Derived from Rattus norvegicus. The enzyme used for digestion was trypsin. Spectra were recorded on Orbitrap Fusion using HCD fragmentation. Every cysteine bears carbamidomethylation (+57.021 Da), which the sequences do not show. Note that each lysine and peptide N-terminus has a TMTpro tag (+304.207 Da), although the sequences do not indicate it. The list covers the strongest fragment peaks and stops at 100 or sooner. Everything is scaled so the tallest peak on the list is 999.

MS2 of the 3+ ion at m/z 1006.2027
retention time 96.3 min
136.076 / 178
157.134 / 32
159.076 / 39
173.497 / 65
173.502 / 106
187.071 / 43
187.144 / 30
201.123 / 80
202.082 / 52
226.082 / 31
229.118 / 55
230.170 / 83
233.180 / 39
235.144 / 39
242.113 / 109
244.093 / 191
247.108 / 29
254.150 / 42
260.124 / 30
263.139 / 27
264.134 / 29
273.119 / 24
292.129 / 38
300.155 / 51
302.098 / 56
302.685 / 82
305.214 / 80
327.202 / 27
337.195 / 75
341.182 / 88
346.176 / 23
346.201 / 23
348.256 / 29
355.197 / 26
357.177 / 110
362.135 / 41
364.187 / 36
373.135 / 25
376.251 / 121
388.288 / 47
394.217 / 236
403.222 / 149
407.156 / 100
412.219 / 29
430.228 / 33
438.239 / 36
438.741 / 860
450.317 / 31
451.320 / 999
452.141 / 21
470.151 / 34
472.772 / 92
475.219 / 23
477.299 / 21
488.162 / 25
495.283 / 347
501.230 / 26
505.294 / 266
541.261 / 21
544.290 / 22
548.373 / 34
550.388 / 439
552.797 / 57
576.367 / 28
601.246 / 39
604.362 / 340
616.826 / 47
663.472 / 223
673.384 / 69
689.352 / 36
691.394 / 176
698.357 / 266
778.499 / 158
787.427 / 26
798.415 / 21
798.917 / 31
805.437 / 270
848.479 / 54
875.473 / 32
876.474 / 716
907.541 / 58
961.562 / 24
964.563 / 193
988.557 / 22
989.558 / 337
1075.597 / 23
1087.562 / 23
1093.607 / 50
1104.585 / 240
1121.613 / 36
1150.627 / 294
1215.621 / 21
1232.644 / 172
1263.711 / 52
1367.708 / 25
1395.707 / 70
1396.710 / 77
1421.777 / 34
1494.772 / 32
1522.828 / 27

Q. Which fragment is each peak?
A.
m/z 451.32: y1
m/z 550.39: y2
m/z 663.47: y3
m/z 778.50: y4
m/z 907.54: y5
m/z 964.56: y6
m/z 1093.61: y7
m/z 1150.63: y8
m/z 1263.71: y9
m/z 1421.78: y11
m/z 1522.83: y12
m/z 376.25: b1
m/z 505.29: b2
m/z 604.36: b3
m/z 691.39: b4
m/z 805.44: b5
m/z 876.47: b6
m/z 989.56: b7
m/z 1104.59: b8
m/z 1232.64: b9
m/z 1395.71: b10
m/z 1494.77: b11
m/z 1075.60: y7-H2O
m/z 673.38: b4-H2O
m/z 787.43: b5-H2O
m/z 1087.56: b8-NH3
m/z 1215.62: b9-NH3
m/z 348.26: a1
m/z 477.30: a2
m/z 576.37: a3
m/z 848.48: a6
m/z 961.56: a7
m/z 1367.71: a10
m/z 159.08: internal TG
m/z 187.07: internal GE
m/z 201.12: internal VT
m/z 202.08: internal SN
m/z 229.12: internal EV
m/z 235.14: internal YV-CO
m/z 242.11: internal TGT-H2O
m/z 244.09: internal DQ
m/z 260.12: internal TGT
m/z 263.14: internal YV
m/z 264.13: internal QY-CO
m/z 273.12: internal SNA
m/z 292.13: internal QY
m/z 300.16: internal AID
m/z 302.10: internal GED
m/z 346.18: internal YVT-H2O
m/z 357.18: internal IDQ
m/z 364.19: internal YVT
m/z 373.14: internal GEGE
m/z 407.16: internal DQY
m/z 136.08: Y immonium
m/z 305.21: intact tag
m/z 1396.71: b10 M+1

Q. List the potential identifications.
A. {"AEVSNAIDQYVTGTIGEGEDLVK": "very high, 99%"}

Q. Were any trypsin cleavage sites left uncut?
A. It has none.

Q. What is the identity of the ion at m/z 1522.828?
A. m/z 1522.828 is assigned as y12, that is, the last 12 residues (TGTIGEGEDLVK), charge 1+.